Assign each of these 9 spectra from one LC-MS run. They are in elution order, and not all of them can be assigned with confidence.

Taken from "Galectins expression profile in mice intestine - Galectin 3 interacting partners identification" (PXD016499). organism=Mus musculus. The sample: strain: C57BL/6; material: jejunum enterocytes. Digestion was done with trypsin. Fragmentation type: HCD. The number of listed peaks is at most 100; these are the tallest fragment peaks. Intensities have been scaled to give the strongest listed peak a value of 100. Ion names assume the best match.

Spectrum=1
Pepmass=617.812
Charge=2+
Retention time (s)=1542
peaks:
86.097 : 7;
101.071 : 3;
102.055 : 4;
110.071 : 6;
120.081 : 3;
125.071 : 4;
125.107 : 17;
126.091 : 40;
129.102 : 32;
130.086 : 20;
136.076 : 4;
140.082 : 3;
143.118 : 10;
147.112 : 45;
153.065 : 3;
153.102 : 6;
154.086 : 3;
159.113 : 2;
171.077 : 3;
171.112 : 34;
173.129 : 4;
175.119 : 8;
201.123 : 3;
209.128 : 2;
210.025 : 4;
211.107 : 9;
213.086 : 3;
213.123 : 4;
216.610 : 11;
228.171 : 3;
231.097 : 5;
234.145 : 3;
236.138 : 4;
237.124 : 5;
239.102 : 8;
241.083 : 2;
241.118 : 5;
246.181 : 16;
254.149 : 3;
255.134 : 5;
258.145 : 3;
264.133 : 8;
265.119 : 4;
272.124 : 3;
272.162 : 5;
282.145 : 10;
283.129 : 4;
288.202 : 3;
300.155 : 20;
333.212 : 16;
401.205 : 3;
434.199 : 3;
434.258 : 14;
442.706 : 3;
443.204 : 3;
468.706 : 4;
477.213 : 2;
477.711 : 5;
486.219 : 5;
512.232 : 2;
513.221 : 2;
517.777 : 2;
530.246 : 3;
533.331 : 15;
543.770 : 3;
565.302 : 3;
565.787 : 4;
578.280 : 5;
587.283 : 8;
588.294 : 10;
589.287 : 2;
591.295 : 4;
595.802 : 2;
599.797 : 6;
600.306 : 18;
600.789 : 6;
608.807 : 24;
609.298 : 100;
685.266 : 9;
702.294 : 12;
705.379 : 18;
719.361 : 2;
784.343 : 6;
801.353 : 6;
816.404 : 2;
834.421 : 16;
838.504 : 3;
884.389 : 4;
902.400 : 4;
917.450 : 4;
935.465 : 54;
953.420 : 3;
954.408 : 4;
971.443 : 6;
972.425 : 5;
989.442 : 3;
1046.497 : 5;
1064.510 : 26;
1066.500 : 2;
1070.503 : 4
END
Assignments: 102.055 immonium E, 129.102 y1-H2O, 130.086 y1-NH3, 143.118 a1, 147.112 y1, 171.112 b1, 173.129 VT-CO internal, 201.123 VT internal, 213.086 ET-H2O internal, 228.171 y2-H2O, 231.097 ET internal, 246.181 y2, 272.124 GDV internal, 272.162 a2, 282.145 b2-H2O, 283.129 b2-NH3, 300.155 b2, 333.212 y3, 401.205 b3, 434.258 y4, 442.706 b8-H2O++, 486.219 b9-H2O++, 512.232 b4-H2O, 513.221 b4-NH3, 530.246 b4, 533.331 y5, 608.807 precursor-H2O++, 609.298 precursor-NH3++, 685.266 b6-NH3, 702.294 b6, 705.379 y7, 784.343 b7-NH3, 801.353 b7, 816.404 y8-H2O, 834.421 y8, 884.389 b8-H2O, 902.400 b8, 917.450 y9-H2O, 935.465 y9, 972.425 b9-NH3, 989.442 b9, 1046.497 y10-H2O, 1064.510 y10, 1070.503 b10-H2O
Top candidate: [Acetyl]-KETEGDVTSVK
Confidence in the match: 0.90
Other possibilities: -
Molecular formula: C51H87N13O22
Backbone bonds with an ion: 9 of 10
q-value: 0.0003

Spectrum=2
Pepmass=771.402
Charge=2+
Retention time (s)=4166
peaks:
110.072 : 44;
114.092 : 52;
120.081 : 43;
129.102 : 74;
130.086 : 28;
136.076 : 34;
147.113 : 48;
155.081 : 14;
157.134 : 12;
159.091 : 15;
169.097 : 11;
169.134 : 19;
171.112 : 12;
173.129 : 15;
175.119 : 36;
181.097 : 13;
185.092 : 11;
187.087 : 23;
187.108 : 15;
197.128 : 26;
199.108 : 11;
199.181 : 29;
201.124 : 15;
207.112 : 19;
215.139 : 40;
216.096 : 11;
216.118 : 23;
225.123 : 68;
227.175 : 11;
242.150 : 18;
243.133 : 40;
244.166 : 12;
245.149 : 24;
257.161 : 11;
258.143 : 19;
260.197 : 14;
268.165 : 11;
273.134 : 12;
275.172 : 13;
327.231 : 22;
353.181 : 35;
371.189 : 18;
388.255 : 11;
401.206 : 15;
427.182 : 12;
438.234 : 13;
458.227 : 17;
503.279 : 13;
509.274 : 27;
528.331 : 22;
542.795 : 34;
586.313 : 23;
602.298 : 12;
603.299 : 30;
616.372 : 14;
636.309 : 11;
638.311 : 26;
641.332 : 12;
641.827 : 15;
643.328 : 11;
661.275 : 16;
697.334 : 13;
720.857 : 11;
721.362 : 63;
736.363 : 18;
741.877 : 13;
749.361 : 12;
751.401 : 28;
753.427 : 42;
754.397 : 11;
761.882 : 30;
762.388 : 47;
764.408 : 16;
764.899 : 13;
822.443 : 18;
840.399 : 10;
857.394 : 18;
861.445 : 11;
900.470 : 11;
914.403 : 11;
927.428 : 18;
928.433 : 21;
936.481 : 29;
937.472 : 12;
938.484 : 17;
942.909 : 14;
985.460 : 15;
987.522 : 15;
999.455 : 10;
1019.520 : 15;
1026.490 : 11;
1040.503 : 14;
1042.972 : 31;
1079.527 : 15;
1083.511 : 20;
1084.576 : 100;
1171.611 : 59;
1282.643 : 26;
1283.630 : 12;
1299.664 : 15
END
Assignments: 110.072 immonium H, 114.092 a1, 120.081 immonium F, 129.102 y1-H2O, 130.086 y1-NH3, 147.113 y1, 215.139 a2, 225.123 b2-H2O, 243.133 b2, 260.197 y2, 353.181 b3-H2O, 371.189 b3, 388.255 y3, 458.227 b4, 503.279 y4, 542.795 y9++, 586.313 y10++, 616.372 y5, 641.332 y11-H2O++, 641.827 y11-NH3++, 697.334 PSFHLD internal, 753.427 y6, 762.388 precursor-H2O++, 987.522 y8, 1084.576 y9, 1171.611 y10, 1282.643 y11-NH3, 1299.664 y11
Top candidate: [Acetyl]-VTQSPSFHLDQLK
Confidence in the match: 0.90
Other possibilities: -
Molecular formula: C69H108N18O22
Backbone bonds with an ion: 10 of 12
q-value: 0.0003

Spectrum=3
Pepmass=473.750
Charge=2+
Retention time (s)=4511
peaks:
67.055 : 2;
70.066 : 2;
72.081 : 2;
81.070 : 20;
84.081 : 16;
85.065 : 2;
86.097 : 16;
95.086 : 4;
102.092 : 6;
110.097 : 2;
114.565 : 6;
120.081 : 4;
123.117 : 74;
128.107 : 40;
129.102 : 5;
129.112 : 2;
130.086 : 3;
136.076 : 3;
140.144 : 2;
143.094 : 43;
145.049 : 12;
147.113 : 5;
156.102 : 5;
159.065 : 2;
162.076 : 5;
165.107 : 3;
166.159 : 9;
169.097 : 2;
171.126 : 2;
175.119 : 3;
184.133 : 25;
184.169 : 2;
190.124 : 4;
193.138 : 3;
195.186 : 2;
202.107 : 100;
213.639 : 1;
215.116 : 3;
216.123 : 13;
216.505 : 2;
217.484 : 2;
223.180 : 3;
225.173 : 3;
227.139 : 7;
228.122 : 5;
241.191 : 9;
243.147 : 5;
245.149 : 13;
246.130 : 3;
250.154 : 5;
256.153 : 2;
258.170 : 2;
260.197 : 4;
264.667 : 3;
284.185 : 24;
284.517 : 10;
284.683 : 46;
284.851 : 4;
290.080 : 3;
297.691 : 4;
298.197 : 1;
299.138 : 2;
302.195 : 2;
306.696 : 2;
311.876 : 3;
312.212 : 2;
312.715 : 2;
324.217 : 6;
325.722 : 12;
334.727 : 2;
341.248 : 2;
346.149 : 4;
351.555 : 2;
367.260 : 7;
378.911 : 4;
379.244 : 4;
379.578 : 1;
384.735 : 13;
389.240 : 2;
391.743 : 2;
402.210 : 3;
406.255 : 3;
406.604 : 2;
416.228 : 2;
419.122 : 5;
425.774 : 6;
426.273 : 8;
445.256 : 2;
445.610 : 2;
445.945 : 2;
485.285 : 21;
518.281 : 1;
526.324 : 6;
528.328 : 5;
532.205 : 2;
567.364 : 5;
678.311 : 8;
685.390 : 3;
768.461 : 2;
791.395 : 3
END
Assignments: 84.081 immonium K-NH3, 86.097 immonium L/I, 128.107 a1, 129.102 y1-H2O, 130.086 y1-NH3, 147.113 y1, 156.102 b1, 241.191 a2, 260.197 y2, 389.240 y3, 518.281 y4, 678.311 y5, 791.395 y6
Top candidate: [Acetyl]-LLC[Carbamidomethyl]EELK
Confidence in the match: 0.20
Other possibilities: [Acetyl]-LIC[Carbamidomethyl]EELK - 0.20; anything else - 0.60

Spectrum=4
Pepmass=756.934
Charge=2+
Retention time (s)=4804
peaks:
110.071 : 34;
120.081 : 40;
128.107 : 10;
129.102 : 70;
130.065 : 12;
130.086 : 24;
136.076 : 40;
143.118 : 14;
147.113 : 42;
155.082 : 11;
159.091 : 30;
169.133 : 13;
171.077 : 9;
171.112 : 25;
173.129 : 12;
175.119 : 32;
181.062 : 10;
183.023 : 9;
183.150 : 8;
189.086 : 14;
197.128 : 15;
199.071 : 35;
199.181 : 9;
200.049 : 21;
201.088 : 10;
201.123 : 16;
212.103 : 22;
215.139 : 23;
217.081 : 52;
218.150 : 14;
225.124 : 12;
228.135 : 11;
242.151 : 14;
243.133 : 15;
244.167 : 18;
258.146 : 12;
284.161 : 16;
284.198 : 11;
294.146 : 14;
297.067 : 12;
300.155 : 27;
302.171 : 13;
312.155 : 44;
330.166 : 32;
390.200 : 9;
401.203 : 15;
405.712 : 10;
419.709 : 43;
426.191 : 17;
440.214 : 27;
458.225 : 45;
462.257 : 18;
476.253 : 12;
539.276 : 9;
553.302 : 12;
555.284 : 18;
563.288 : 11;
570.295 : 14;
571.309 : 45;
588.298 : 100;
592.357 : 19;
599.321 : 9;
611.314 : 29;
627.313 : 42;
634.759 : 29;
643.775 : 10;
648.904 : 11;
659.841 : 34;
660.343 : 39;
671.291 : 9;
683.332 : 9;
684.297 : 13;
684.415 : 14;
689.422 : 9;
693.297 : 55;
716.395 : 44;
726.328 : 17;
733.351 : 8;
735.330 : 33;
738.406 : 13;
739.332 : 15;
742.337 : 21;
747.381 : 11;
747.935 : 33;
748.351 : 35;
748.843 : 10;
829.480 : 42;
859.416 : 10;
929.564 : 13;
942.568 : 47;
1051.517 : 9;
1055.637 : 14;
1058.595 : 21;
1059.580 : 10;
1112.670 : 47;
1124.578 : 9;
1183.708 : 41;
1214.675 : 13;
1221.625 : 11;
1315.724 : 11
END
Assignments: 129.102 y1-H2O, 130.086 y1-NH3, 147.113 y1, 189.086 a2, 199.071 b2-H2O, 217.081 b2, 242.151 IAG internal, 258.146 y2-H2O, 284.198 GLL internal, 302.171 a3, 312.155 b3-H2O, 330.166 b3, 390.200 y3, 401.203 b4, 440.214 b5-H2O, 458.225 b5, 553.302 b6-H2O, 570.295 y5-H2O, 571.309 b6, 588.298 y5, 592.357 y11++, 648.904 y12++, 716.395 y6, 747.935 precursor-H2O++, 829.480 y7, 942.568 y8, 1055.637 y9, 1112.670 y10, 1183.708 y11
Top candidate: [Acetyl]-SSIAGLLLKPTNEK
Confidence in the match: 0.85
Other possibilities: anything else - 0.15
Molecular formula: C67H117N17O22
Backbone bonds with an ion: 10 of 13
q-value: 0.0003

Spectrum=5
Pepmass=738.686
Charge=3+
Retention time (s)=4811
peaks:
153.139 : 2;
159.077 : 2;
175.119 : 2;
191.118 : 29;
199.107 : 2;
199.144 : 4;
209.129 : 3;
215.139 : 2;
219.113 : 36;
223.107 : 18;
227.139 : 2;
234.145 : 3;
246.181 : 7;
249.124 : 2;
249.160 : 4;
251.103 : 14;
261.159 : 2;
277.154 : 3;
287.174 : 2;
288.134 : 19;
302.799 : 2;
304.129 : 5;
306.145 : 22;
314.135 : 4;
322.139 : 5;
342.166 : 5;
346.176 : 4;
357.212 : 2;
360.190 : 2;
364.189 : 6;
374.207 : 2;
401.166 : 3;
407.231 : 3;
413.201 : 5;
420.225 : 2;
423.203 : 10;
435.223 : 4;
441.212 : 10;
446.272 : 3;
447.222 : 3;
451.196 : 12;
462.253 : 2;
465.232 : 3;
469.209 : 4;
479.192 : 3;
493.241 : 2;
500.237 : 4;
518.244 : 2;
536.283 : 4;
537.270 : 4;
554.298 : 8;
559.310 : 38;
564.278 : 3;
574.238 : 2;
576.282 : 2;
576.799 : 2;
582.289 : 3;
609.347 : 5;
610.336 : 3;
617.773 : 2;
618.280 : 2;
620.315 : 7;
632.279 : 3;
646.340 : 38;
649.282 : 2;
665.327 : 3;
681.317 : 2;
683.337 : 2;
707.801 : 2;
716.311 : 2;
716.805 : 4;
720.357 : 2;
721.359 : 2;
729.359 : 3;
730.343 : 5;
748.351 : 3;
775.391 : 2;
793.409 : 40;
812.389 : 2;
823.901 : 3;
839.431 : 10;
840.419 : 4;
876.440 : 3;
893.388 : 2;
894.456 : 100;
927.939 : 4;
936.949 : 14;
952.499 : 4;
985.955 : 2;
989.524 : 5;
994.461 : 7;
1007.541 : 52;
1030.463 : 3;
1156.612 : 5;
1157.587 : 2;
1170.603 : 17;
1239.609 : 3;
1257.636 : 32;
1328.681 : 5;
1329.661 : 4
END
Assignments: 175.119 y1, 199.144 a2, 209.129 b2-H2O, 227.139 b2, 342.166 b3, 446.272 y4, 721.359 y6-NH3, 823.901 y14++, 839.431 y7, 927.939 y16-H2O++, 936.949 y16++, 985.955 y17-NH3++, 994.461 y17++
Top candidate: [Acetyl]-IADPEHDHTGFLTEYVATR
Confidence in the match: 0.35
Other possibilities: anything else - 0.65

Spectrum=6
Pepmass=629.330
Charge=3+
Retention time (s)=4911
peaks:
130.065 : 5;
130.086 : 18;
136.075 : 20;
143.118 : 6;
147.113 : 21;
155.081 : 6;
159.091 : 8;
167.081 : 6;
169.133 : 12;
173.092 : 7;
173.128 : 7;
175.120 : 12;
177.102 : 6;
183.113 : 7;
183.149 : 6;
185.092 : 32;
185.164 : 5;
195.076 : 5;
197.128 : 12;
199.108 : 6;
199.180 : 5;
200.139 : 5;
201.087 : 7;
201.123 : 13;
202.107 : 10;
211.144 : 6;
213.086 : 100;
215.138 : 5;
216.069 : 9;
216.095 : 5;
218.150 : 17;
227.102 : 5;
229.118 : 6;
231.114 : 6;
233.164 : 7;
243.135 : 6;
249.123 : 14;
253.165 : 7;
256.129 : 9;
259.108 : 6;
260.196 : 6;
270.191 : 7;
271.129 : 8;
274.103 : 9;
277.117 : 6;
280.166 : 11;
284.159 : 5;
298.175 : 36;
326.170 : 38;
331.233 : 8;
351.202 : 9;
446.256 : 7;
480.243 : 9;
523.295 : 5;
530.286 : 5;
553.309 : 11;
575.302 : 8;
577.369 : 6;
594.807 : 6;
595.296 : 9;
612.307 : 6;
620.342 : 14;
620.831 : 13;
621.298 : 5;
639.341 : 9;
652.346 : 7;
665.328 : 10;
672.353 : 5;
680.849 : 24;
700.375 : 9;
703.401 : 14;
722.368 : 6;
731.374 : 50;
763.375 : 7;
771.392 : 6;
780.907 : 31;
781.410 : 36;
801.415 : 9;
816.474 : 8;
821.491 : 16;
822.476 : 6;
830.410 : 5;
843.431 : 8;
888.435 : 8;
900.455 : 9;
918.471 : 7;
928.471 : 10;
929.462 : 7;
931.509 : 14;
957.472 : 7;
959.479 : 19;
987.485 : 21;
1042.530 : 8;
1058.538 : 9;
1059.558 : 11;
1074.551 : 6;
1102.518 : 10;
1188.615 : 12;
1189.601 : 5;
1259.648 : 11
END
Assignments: 130.086 y1-NH3, 147.113 y1, 155.081 TA-H2O internal, 173.092 TA internal, 185.092 a2, 195.076 b2-H2O, 200.139 y2-H2O, 201.087 AE internal, 201.123 y2-NH3, 213.086 b2, 218.150 y2, 229.118 DI internal, 298.175 a3, 326.170 b3, 331.233 y3, 446.256 y4, 530.286 y9++, 575.302 y5, 594.807 y10++, 680.849 y12++, 703.401 y6, 722.368 y13-H2O++, 731.374 y13++, 780.907 y14++, 781.410 y14++ iso1, 816.474 y7, 931.509 y8, 1042.530 y9-NH3, 1059.558 y9, 1188.615 y10, 1259.648 y11
Top candidate: [Delta:H(2)C(2)]-EGIVTTAEQDIKEDIAK
Confidence in the match: 0.90
Other possibilities: -
Backbone bonds with an ion: 15 of 16
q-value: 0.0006

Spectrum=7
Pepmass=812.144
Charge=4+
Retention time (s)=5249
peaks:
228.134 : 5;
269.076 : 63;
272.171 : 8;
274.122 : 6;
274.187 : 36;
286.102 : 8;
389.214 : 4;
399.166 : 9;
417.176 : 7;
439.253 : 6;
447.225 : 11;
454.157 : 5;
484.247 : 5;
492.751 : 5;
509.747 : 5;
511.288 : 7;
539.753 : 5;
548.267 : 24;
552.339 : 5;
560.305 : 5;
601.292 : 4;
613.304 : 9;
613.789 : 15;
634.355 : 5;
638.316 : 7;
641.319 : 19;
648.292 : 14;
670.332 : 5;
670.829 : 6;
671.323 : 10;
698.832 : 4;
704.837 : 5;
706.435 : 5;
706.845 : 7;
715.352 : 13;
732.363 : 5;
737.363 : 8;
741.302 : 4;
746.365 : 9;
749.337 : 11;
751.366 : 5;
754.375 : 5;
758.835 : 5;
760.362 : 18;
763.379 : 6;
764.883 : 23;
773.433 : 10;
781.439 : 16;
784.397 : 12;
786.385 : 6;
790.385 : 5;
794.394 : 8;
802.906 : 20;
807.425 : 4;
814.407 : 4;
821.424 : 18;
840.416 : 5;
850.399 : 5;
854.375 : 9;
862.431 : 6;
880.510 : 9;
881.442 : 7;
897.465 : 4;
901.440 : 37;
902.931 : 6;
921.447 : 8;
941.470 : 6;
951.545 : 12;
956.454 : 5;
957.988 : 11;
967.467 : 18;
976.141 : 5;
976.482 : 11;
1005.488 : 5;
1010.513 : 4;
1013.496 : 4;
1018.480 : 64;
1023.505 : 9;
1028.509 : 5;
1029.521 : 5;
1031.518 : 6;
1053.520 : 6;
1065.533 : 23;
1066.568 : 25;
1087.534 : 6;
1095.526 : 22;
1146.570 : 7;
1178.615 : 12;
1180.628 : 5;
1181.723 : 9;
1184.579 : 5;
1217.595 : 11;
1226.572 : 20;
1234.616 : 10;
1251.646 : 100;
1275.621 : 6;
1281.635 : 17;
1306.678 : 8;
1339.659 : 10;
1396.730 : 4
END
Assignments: 274.187 y2, 389.214 y3, 484.247 b8++, 509.747 y10++, 539.753 b9-NH3++, 548.267 b9++, 613.789 b10++, 638.316 y12++, 648.292 y6, 670.332 b11++, 670.829 b11++ iso1, 741.302 b6, 749.337 y7, 760.362 y20+++, 790.385 b7-CH4SO, 850.399 y8, 854.375 b7, 881.442 y23+++, 967.467 b8, 1010.513 y18++, 1018.480 y10, 1095.526 b9, 1146.570 y11, 1226.572 b10, 1275.621 y12, 1339.659 b11
Top candidate: DVM[Oxidation]QNHLLQMLC[Carbamidomethyl]LVAM[Carbamidomethyl]EKPATTGSDDVR
Confidence in the match: 0.65
Other possibilities: anything else - 0.35

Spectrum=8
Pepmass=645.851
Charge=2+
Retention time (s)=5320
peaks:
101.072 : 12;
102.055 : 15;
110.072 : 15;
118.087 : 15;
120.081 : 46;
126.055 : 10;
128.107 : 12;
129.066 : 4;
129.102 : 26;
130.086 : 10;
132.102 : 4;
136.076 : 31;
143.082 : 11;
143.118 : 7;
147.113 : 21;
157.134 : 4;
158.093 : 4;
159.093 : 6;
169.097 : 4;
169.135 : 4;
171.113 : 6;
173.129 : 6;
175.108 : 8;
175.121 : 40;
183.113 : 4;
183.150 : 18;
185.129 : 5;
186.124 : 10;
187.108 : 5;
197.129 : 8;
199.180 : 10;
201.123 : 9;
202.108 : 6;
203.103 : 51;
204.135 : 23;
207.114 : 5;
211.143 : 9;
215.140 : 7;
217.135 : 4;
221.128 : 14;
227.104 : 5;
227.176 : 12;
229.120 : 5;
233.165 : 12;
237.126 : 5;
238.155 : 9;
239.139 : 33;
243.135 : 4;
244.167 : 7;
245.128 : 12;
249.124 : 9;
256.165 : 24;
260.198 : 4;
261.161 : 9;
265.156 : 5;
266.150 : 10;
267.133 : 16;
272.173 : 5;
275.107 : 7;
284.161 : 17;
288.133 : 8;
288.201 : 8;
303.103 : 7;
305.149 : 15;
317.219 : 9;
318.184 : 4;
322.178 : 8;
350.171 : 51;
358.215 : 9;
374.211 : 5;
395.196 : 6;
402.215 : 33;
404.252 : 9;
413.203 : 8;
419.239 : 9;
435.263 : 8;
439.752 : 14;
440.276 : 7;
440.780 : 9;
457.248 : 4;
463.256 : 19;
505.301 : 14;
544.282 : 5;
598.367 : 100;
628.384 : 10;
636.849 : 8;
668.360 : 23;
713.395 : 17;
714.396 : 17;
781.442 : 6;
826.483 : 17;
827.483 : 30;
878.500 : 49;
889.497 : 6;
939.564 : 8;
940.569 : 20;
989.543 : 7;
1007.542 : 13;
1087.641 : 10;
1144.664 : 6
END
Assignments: 101.072 immonium Q, 102.055 immonium E, 129.102 y1-H2O, 130.086 y1-NH3, 136.076 immonium Y, 143.082 a1, 147.113 y1, 186.124 y2-H2O, 187.108 y2-NH3, 204.135 y2, 256.165 a2, 266.150 b2-H2O, 267.133 b2-NH3, 284.161 b2, 317.219 y3, 395.196 b3-H2O, 404.252 y4, 413.203 b3, 439.752 y8++, 505.301 y5, 636.849 precursor-H2O++, 668.360 y6, 781.442 y7, 878.500 y8, 989.543 y9-H2O, 1007.542 y9
Top candidate: [Acetyl]-QLEPIYTSLGK
Confidence in the match: 0.40
Other possibilities: anything else - 0.60

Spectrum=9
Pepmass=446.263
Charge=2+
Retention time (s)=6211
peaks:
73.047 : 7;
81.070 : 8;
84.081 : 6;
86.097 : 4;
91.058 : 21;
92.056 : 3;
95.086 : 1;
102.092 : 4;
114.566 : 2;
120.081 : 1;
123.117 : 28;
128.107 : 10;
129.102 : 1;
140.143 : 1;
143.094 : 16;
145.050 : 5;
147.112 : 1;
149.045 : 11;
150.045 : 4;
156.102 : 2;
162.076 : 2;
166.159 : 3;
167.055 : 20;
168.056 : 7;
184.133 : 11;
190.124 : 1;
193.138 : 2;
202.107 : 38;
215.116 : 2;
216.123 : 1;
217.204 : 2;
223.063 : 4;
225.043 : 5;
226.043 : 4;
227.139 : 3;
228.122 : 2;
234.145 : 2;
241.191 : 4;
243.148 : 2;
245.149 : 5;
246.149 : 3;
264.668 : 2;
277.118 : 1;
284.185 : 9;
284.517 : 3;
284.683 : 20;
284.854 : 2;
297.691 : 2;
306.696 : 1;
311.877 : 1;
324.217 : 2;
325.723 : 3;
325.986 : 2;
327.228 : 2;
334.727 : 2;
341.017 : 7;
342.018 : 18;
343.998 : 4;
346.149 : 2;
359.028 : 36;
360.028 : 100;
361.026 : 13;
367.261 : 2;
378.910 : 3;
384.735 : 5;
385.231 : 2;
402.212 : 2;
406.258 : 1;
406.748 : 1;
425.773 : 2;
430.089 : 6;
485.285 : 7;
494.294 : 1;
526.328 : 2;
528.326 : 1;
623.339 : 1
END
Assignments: 84.081 immonium K-NH3, 86.097 immonium L/I, 120.081 immonium F, 128.107 a1, 129.102 y1-H2O, 147.112 y1, 156.102 b1, 234.145 y2, 241.191 a2, 494.294 y4, 623.339 y5
Top candidate: [Acetyl]-LIEFLSK
Confidence in the match: 0.20
Other possibilities: [Acetyl]-ILEFLSK - 0.20; anything else - 0.60